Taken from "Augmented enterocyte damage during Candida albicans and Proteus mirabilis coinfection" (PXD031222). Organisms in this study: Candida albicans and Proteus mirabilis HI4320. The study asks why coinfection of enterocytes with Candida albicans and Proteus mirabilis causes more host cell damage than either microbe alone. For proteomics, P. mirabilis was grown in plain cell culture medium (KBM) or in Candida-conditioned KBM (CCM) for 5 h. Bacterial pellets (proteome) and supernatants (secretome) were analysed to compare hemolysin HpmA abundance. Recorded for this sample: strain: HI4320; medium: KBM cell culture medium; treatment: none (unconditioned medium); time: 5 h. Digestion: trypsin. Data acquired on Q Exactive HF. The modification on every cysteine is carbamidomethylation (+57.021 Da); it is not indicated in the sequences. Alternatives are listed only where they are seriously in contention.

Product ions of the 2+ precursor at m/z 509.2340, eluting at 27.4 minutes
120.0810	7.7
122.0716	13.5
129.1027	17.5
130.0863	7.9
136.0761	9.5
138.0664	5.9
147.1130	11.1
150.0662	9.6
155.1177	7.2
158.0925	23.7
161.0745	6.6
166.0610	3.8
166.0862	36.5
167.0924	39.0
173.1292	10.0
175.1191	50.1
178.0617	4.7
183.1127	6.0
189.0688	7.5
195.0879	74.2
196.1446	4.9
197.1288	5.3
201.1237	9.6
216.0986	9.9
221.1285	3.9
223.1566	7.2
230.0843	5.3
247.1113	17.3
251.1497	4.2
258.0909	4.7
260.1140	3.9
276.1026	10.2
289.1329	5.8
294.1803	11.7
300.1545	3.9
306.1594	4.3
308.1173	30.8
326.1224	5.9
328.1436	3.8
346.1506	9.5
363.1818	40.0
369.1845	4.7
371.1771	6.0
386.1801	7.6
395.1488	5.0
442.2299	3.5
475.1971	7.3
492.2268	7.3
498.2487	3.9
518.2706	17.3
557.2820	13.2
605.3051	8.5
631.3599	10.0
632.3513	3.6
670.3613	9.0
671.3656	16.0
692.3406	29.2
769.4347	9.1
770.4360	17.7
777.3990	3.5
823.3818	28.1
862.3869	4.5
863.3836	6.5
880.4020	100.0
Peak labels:
y(1)+: 175.1191
y(2)+: 306.1594
y(3)+: 363.1818
y(4)+: 492.2268
y(5)+: 605.3051
y(6)+: 692.3406
y(7)+: 823.3818
y(8)+: 880.4020
b(2)+: 195.0879
b(6)++: 328.1436
y(1)-NH3+: 158.0925
y(2)-NH3+: 289.1329
y(3)-NH3+: 346.1506
y(4)-NH3+: 475.1971
y(8)-H2O+: 862.3869
y(8)-NH3+: 863.3836
b(3)-H2O+: 308.1173
b(4)-H2O+: 395.1488
a(2)+: 167.0924
internal-GM-CO: 161.0745
internal-SL-CO: 173.1292
internal-SL-H2O: 183.1127
internal-GM: 189.0688
internal-SL: 201.1237
internal-GMS-H2O: 258.0909
internal-GMS: 276.1026
internal-LEG: 300.1545
Interpretation: HGMSLEGMR
Certainty: near certain, 99%
Mods: none
Formula: C40H68N14O13S2
Calculated mass: 1016.4532 Da
Mass error: +0.3 ppm
Share of listed intensity explained: 61%
Backbone bonds with an ion: 8 of 8
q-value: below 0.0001
Taxon: Proteus mirabilis